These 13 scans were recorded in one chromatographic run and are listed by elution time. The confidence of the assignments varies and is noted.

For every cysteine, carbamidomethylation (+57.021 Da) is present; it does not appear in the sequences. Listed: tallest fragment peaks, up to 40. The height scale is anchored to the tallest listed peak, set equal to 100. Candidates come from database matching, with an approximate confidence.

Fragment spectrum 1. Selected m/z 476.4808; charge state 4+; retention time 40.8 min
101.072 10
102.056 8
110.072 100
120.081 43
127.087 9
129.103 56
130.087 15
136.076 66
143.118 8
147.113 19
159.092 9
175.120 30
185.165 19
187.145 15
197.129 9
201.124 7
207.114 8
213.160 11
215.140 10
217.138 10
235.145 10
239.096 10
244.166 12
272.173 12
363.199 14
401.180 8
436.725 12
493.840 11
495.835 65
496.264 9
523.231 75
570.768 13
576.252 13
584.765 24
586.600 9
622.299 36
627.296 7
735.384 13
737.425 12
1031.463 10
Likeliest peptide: KQDEYHMVHLVCTSR [0.99]
Order taken from the database: K1-H6, M7-V8, T13-S14
Peak assignments: 175.120 y1, 363.199 y3, 523.231 y4, 622.299 y5, 735.384 y6, 436.725 y7^2, 401.180 b6^2, 1031.463 b8, 584.765 b9^2, 576.252 b9-NH3^2, 185.165 int LV-CO, 213.160 int LV, 101.072 imm(Q), 102.056 imm(E), 110.072 imm(H), 136.076 imm(Y)

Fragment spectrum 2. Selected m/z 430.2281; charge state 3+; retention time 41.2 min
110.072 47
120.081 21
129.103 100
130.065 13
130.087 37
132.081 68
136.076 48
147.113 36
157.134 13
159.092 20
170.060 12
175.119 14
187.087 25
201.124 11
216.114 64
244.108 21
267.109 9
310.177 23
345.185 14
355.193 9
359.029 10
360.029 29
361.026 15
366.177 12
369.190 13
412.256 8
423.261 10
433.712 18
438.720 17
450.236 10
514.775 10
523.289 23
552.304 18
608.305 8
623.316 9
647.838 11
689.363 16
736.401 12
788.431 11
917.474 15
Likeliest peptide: GWKEVHELYK [0.99]
Order taken from the database: G1-W2
Peak assignments: 147.113 y1, 310.177 y2, 423.261 y3, 552.304 y4, 689.363 y5, 345.185 y5^2, 788.431 y6, 917.474 y7, 523.289 y8^2, 244.108 b2, 369.190 b6^2, 433.712 b7^2, 129.103 y1-H2O, 130.087 y1-NH3, 450.236 y7-H2O^2, 514.775 y8-NH3^2, 216.114 a2, 267.109 int HE, 366.177 int EVH, 110.072 imm(H), 136.076 imm(Y), 159.092 imm(W)

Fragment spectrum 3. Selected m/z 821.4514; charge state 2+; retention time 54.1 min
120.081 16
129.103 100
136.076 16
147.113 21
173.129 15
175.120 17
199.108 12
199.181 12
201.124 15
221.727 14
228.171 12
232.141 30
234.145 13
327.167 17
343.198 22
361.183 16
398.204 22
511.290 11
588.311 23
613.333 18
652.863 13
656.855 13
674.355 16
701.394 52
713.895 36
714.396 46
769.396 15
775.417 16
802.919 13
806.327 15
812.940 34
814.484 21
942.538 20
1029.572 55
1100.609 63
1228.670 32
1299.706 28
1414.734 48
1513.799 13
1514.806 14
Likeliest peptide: KVDAQASQLLNLEGR [0.99]
Order taken from the database: N11-L12
Peak assignments: 175.120 y1, 232.141 y2, 361.183 y3, 588.311 y5, 701.394 y6, 814.484 y7, 942.538 y8, 1029.572 y9, 1100.609 y10, 1228.670 y11, 1299.706 y12, 1414.734 y13, 1513.799 y14, 228.171 b2, 343.198 b3, 613.333 b6, 812.940 prec-NH3^2, 1514.806 y14 iso1

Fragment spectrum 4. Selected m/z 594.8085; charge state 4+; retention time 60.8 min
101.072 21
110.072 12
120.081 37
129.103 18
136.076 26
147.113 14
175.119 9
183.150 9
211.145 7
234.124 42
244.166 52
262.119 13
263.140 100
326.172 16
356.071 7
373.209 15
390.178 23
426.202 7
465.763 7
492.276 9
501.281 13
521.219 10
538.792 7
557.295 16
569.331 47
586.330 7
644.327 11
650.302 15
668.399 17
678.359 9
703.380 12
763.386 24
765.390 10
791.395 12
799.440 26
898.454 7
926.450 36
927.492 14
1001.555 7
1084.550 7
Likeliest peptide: QVIHPNQIAVVQ(+0.98)EQFSPSPEK [0.45]; alternatively QVIHPNQIAVVQEQ(+0.98)FSPSPEK [0.40]; alternatively another sequence or form [0.15]
The fragments leave the site open.
Peak assignments, taking the likeliest candidate: 147.113 y1, 373.209 y3, 557.295 y5, 644.327 y6, 791.395 y7, 465.763 b8^2, 1001.555 b9, 501.281 b9^2, 129.103 y1-H2O, 492.276 b9-H2O^2, 101.072 a1, 110.072 imm(H), 120.081 imm(F)

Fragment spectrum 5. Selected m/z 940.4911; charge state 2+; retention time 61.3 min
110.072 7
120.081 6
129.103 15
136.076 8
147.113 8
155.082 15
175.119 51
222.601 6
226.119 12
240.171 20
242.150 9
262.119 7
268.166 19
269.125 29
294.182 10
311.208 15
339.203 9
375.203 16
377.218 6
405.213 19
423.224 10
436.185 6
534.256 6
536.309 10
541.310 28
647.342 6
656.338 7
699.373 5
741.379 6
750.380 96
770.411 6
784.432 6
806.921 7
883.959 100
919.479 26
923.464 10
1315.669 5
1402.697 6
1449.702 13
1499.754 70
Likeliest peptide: (+42.01)-APGIPSGMETLKDTPAPR [0.90]
Order taken from the database: P2-G3, G7-L11, T14-P17
Peak assignments: 175.119 y1, 541.310 y5, 656.338 y6, 784.432 y7, 1315.669 y12, 1402.697 y13, 1499.754 y14, 750.380 y14^2, 806.921 y15^2, 883.959 y17^2, 741.379 y14-H2O^2, 155.082 int PG, 268.166 int PGI

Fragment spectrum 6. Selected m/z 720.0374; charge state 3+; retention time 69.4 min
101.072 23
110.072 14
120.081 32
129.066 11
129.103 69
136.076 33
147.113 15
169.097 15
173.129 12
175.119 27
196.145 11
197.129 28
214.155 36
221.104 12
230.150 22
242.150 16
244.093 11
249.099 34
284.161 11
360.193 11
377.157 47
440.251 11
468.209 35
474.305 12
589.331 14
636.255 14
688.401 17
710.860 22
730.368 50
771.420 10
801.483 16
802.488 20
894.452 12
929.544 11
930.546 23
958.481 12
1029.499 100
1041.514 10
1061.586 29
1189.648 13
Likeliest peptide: QIQDMLGLTKPAMPMQQAR selected as M+1 [0.90]
Order taken from the database: Q1-I2, D4-M5, L6-K10, P11-M13, P14-A18
Peak assignments: 175.119 y1, 730.368 y6, 1029.499 y9, 771.420 y14^2, 894.452 y16^2, 958.481 y17^2, 242.150 b2, 468.209 b4-NH3, 101.072 a1, 214.155 a2

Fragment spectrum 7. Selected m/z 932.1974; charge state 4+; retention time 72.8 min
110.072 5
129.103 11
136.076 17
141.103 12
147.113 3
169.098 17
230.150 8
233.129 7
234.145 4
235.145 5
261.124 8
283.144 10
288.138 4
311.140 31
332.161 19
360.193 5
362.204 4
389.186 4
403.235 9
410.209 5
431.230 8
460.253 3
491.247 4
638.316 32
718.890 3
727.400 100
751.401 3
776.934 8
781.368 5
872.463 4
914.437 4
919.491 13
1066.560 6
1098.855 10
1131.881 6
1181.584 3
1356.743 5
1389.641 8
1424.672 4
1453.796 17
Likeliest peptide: APYVGMVTKPANEQSQDFSIHNEDFPALPGSSYK selected as M+1 [0.90]
Order taken from the database: A1-P2, G5-K9, P10-I20, N22-E23, P26-A27, P29-Y33
Peak assignments: 147.113 y1, 638.316 y6, 751.401 y7, 919.491 y9, 460.253 y9^2, 1066.560 y10, 1181.584 y11, 1424.672 y13, 781.368 y14^2, 1389.641 y25^2, 1098.855 y30^3, 1131.881 y31^3, 169.098 b2, 332.161 b3, 431.230 b4, 129.103 y1-H2O, 141.103 a2, 403.235 a4, 288.138 int VGM, 360.193 int PYV, 389.186 int GMVT, 110.072 imm(H), 136.076 imm(Y)
Likely interfering peptide: YFVPPDKDLLALEQSK/2 at m/z 932.00, with 234.145 y2, 311.140 b2, 362.204 y3, 410.209 b3, 491.247 y4, 1356.743 y12, 1453.796 y13

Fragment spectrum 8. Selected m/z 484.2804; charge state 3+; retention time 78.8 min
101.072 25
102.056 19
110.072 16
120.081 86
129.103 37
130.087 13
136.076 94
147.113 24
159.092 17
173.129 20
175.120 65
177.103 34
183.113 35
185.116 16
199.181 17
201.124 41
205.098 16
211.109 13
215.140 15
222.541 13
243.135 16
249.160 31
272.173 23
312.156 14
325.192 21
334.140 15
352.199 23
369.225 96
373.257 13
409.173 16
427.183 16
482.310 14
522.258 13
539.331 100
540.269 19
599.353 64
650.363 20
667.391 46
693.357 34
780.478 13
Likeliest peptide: EVESLLLQGLPPR [0.99]
Order taken from the database: E1-L6
Peak assignments: 175.120 y1, 272.173 y2, 369.225 y3, 185.116 y3^2, 482.310 y4, 539.331 y5, 667.391 y6, 780.478 y7, 352.199 y3-NH3, 650.363 y6-NH3, 211.109 b2-H2O, 427.183 b4-H2O, 540.269 b5-H2O, 102.056 a1, 201.124 a2, 101.072 imm(Q)

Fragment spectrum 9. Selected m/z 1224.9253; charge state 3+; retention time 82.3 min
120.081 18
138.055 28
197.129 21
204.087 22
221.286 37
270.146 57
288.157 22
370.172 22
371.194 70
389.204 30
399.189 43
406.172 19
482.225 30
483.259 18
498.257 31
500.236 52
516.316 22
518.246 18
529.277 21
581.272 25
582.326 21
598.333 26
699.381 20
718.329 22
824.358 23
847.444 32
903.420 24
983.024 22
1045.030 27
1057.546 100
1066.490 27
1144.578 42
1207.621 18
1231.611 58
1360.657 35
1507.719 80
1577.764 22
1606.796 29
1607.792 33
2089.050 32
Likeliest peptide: SSLTEPTAEVYNQYPSNALVFESSPFNTGSAHVK selected as M+1 [0.90]
Order taken from the database: S1-L3, P6-Y14, P15-L19, P25-N27, G29-K34
Peak assignments: 598.333 y6, 699.381 y7, 1057.546 y10, 529.277 y10^2, 1144.578 y11, 1231.611 y12, 1360.657 y13, 1507.719 y14, 1606.796 y15, 2089.050 y20, 1045.030 y20^2, 1577.764 y29^2, 288.157 b3, 389.204 b4, 518.246 b5, 270.146 b3-H2O, 371.194 b4-H2O, 500.236 b5-H2O, 370.172 int PSNA, 399.189 int EPTA, 406.172 int YNQ, 483.259 int PSNAL, 498.257 int PTAEV, 582.326 int PSNALV, 120.081 imm(F), 1607.792 y15 iso1

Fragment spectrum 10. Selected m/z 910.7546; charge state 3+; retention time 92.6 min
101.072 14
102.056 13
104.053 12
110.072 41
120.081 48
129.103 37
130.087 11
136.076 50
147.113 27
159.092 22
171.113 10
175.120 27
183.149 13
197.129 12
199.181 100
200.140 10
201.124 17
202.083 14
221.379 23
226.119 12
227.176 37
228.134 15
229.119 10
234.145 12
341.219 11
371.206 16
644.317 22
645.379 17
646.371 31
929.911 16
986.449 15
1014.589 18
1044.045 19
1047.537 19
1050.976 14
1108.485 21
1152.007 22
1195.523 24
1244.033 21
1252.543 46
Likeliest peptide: LINSSDELQDNFREFYDSWHSK [0.99]
Order taken from the database: E7-L8, Q9-D17, S18-W19
Peak assignments: 147.113 y1, 234.145 y2, 371.206 y3, 644.317 y5, 929.911 y14^2, 1050.976 y16^2, 1108.485 y17^2, 1152.007 y18^2, 1195.523 y19^2, 1252.543 y20^2, 227.176 b2, 341.219 b3, 129.103 y1-H2O, 130.087 y1-NH3, 1244.033 y20-NH3^2, 199.181 a2, 200.140 int IN-CO, 202.083 int NS, 228.134 int IN, 101.072 imm(Q), 102.056 imm(E), 110.072 imm(H), 120.081 imm(F), 136.076 imm(Y), 159.092 imm(W)

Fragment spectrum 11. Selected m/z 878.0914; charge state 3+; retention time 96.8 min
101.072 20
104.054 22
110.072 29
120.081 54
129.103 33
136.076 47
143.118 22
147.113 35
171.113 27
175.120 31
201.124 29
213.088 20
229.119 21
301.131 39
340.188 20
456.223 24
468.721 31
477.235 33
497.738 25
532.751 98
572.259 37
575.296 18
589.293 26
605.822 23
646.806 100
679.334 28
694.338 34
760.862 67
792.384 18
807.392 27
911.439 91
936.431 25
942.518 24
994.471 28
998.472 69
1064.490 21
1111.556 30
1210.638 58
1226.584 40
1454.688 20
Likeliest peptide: YHQHLQEQLDLDLSPLEYMMK selected as M+1 [0.90]
Order taken from the database: Y1-H2, Q3-L5, P15-E17, Y18-M20
Peak assignments: 147.113 y1, 572.259 y4, 911.439 y7, 456.223 y7^2, 998.472 y8, 1111.556 y9, 1226.584 y10, 1454.688 y12, 301.131 b2, 679.334 b5, 807.392 b6, 936.431 b7, 468.721 b7^2, 1064.490 b8, 532.751 b8^2, 589.293 b9^2, 646.806 b10^2, 760.862 b12^2, 129.103 y1-H2O, 694.338 b11-H2O^2, 201.124 int LS, 229.119 int LD, 340.188 int PLE, 101.072 imm(Q), 104.054 imm(M), 110.072 imm(H), 136.076 imm(Y)

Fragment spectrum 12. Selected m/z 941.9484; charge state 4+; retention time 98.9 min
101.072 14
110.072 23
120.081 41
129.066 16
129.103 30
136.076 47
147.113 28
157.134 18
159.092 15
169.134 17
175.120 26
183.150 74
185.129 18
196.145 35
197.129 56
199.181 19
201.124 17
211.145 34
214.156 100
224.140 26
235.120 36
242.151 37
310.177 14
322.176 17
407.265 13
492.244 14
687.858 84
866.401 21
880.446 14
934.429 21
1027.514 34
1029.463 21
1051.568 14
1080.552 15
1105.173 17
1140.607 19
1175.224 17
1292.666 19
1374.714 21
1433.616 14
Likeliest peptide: QLPIYGDAIIHAYSGQNMGDMDPHIFAVAEEAYK [0.60]; alternatively another sequence or form [0.40]
Peak assignments: 147.113 y1, 310.177 y2, 880.446 y8, 1027.514 y9, 1140.607 y10, 1374.714 y12, 687.858 y12^2, 1105.173 y30^3, 1175.224 y32^3, 242.151 b2, 129.103 y1-H2O, 492.244 y4-H2O, 224.140 b2-H2O, 322.176 b3-NH3, 101.072 a1, 214.156 a2, 157.134 int AI-CO, 183.150 int LP-CO, 185.129 int AI, 211.145 int LP, 235.120 int PH, 110.072 imm(H), 120.081 imm(F), 136.076 imm(Y)

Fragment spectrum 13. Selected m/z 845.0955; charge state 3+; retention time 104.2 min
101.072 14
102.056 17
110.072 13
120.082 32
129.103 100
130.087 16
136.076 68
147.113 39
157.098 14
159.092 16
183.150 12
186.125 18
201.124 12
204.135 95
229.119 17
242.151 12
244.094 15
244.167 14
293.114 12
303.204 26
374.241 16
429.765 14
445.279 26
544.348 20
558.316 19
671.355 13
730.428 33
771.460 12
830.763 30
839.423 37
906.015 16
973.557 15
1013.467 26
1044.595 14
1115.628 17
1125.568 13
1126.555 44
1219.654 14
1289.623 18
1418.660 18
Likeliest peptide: (+43.01)-LQDNVREDLYEAADKWVAAVGK [0.99]
Order taken from the database: Q2-D8
Peak assignments: 147.113 y1, 204.135 y2, 303.204 y3, 374.241 y4, 445.279 y5, 544.348 y6, 730.428 y7, 429.765 y8^2, 973.557 y9, 1044.595 y10, 1115.628 y11, 558.316 y11^2, 157.098 b1, 1013.467 b8, 1126.555 b9, 1289.623 b10, 1418.660 b11, 130.087 y1-NH3, 186.125 y2-H2O, 129.103 a1, 839.423 prec-NH3^3, 201.124 int DL-CO, 229.119 int DL, 242.151 int VAA, 244.094 int QD, 293.114 int YE, 101.072 imm(Q), 102.056 imm(E), 136.076 imm(Y), 159.092 imm(W)

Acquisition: The sample originates from Homo sapiens. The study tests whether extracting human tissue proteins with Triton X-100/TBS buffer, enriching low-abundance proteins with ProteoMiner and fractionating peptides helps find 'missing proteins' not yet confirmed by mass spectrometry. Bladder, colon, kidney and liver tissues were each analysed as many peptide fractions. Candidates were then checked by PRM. Conditions of this sample: material: bladder tissue; method: LC-MS/MS, Q Exactive HF. Protein cleavage by trypsin. MS/MS fragmentation: HCD.